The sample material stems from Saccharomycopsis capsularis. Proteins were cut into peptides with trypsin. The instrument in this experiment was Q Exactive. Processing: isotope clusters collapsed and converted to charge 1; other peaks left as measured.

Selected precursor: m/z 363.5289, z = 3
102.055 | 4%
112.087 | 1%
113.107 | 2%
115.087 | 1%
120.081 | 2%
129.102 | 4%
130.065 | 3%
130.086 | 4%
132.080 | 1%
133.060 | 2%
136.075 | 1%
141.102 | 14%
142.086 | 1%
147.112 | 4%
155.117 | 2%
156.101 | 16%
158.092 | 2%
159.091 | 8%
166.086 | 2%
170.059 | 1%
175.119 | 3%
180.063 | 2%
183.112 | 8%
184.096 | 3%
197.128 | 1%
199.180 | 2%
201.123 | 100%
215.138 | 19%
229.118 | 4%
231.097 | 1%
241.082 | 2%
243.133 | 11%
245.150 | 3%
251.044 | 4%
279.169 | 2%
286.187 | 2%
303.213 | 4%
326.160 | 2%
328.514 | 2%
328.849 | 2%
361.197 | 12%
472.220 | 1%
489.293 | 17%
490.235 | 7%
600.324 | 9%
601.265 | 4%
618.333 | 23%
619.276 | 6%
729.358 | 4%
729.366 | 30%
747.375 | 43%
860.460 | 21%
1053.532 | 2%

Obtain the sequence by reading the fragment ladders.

The 3+ precursor ion, m/z 363.5289, has neutral mass 1087.565 Da.

y series, C-terminal residue first, counted from water plus a proton (19.018):
y1 147.112: +128.094 = K
y2 303.213: +156.101 = R
y3 489.293: +186.080 = W
y4 618.333: +129.040 = E
y5 747.375: +129.042 = E
y6 860.460: +113.085 = L/I
From the final y ion to the whole peptide (MH+): 228.11 = a mass that would fit D + L/I, or E + V, or M + P

Partial sequence: [228.11 Da]LEEWRK. L is written for L/I.

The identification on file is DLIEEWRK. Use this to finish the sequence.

DL accounts for the 228.11 gap (calc. 228.111).
The peptide's calculated mass is 1087.566 Da.

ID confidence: 99%
Fragment assignments:
201.123 a2+
747.375 y5+
729.366 y5-H2O+
618.333 y4+
860.460 y6+
215.138 internal IE-CO
489.293 y3+
243.133 internal IE
600.324 y4-H2O+
159.091 W immonium
147.112 y1+
129.102 y1-H2O+
303.213 y2+
102.055 E immonium
229.118 b2+
130.086 y1-NH3+
245.150 y3++
286.187 y2-NH3+
112.087 R-NH3 immonium